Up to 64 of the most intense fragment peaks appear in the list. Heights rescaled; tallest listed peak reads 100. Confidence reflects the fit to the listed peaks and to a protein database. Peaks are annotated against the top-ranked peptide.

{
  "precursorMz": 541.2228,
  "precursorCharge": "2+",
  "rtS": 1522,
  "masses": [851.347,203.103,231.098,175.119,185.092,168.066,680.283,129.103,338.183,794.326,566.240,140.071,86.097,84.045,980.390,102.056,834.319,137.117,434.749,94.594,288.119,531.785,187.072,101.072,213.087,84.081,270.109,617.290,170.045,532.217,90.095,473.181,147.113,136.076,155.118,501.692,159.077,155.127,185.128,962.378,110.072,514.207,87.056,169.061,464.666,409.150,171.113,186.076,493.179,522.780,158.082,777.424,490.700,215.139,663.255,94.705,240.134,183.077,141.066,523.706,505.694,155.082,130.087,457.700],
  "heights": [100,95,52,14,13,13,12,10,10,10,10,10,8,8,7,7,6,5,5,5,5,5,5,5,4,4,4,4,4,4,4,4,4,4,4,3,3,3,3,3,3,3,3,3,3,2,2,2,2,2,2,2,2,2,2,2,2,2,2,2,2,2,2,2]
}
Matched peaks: {"175.12": "y1", "338.18": "y2", "566.24": "y3", "680.28": "y4", "794.33": "y5", "851.35": "y6", "980.39": "y7", "490.70": "y7++", "231.10": "b2", "288.12": "b3", "663.26": "y4-NH3", "834.32": "y6-NH3", "962.38": "y7-H2O", "213.09": "b2-H2O", "270.11": "b3-H2O", "203.10": "a2", "532.22": "precursor-H2O++", "159.08": "EG-CO internal", "169.06": "EG-H2O internal", "187.07": "EG internal", "84.05": "E-H2O immonium", "87.06": "N immonium", "102.06": "E immonium", "136.08": "Y immonium"}
Likeliest peptide: TEGNNC(+125.05)YR
Confidence in the match: firm
Modified residues: N-ethylmaleimide on C6
Molecular formula: C43H64N14O17S
Theoretical neutral mass: 1080.4295 Da
Share of listed intensity explained: 70%
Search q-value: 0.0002
From protein: RE66761p (Tom70, Q8MT29)
Residues: 95-102
Protein's organism: Drosophila melanogaster
Neutral mass: 1080.431 Da

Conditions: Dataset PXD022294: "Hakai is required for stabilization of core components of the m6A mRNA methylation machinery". The sample was obtained from Drosophila melanogaster. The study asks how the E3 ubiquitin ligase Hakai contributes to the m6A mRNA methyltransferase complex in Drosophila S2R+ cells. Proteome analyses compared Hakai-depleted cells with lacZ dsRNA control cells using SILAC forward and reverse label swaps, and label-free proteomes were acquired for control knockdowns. Sample conditions: strain: S2R+; material: cells; silac mix: Hakai knockdown (heavy) vs lacZ control knockdown (light), forward. The peptides come from proteins digested with trypsin. Data were collected with HCD fragmentation on Q Exactive Plus.